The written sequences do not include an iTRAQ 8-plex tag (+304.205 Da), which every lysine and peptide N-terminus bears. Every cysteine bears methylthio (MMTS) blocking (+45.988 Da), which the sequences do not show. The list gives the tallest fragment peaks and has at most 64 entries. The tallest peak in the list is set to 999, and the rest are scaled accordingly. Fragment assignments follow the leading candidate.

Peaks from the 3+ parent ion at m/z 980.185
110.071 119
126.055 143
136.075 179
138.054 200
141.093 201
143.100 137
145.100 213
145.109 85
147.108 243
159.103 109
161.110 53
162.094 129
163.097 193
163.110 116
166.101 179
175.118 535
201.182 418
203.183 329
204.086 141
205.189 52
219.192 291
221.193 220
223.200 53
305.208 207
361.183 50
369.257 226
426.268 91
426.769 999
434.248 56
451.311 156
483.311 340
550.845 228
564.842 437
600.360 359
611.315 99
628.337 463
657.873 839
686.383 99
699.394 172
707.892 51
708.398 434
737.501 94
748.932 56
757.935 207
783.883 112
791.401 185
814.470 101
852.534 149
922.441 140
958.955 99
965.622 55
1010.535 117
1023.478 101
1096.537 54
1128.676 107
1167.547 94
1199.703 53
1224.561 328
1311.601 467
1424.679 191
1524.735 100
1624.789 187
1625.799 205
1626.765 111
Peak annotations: 175.118 y1 | 361.183 y3 | 628.337 y6 | 791.401 y7 | 922.441 y8 | 1023.478 y9 | 1167.547 y11 | 1224.561 y12 | 1311.601 y13 | 1424.679 y14 | 1624.789 y16 | 737.501 b1 | 369.257 b1^2 | 852.534 b2 | 426.769 b2^2 | 965.622 b3 | 483.311 b3^2 | 1128.676 b4 | 564.842 b4^2 | 1199.703 b5 | 600.360 b5^2 | 657.873 b6^2 | 708.398 b7^2 | 757.935 b8^2 | 814.470 b9^2 | 611.315 y6-NH3 | 699.394 b7-H2O^2 | 748.932 b8-H2O^2 | 136.075 Imm-Y | 305.208 intact tag | 1625.799 y16+i
Sequence: KDLYAN(deam)TVLSGGSTMYPGIADR
How sure: 99%
Intensity explained: 62%
Bonds covered: 17 of 21
Protein match: Actin-5C (Act5C, A0A0V1FE34)
Measured neutral mass: 2937.533 Da
Residues whose order the peaks leave open: G12-S13, P17-I19, A20-D21

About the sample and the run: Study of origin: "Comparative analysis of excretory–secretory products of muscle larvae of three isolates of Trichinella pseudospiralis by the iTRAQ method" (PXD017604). Organism(s): Trichinella pseudospiralis. Sample conditions: material: excretory-secretory products of muscle larvae; time: muscle larva stage; isolates mixed: USA, Australia, Russia (2 channels each). The digesting enzyme was trypsin. Analysis was carried out on Q Exactive.